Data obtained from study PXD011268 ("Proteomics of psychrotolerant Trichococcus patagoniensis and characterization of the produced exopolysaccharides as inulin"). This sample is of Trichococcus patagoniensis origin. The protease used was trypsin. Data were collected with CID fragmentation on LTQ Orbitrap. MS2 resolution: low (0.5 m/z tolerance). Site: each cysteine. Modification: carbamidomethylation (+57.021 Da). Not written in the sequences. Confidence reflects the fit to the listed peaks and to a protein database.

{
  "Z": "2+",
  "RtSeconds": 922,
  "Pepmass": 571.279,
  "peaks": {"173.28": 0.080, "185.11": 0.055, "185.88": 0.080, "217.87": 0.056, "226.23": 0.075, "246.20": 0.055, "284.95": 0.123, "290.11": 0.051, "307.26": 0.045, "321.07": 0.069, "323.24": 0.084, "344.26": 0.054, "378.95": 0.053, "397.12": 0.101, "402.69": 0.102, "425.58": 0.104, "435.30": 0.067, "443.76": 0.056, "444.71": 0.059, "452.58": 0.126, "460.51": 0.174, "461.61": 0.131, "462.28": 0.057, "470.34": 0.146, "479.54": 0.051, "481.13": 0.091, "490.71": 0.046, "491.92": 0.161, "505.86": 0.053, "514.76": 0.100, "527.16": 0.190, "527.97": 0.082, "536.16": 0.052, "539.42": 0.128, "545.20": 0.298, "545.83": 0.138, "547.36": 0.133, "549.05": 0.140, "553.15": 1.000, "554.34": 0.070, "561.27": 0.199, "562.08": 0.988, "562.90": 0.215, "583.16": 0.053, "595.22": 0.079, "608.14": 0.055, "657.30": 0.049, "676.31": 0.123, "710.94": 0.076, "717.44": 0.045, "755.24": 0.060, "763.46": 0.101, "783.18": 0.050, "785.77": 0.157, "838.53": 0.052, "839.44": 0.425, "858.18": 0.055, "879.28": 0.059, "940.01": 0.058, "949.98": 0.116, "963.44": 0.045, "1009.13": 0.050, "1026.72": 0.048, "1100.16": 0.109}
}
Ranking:
* NSTYESTIAR | 0.99
PTMs: none
Share of listed intensity explained: 28%
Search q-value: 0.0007
Protein's organism: Trichococcus patagoniensis
Stretches of unproven order: N1-T3, A9-R10
Peak assignments:
246.20 → y(2) +AR
460.51 → y(4) +TI
547.36 → y(5) +S
676.31 → y(6) +E
839.44 → y(7) +Y
595.22 → b(5)
783.18 → b(7) +ST
185.11 → b(2)-NH3
284.95 → b(3)-H2O
879.28 → b(8)-NH3
562.08 → precursor-H2O++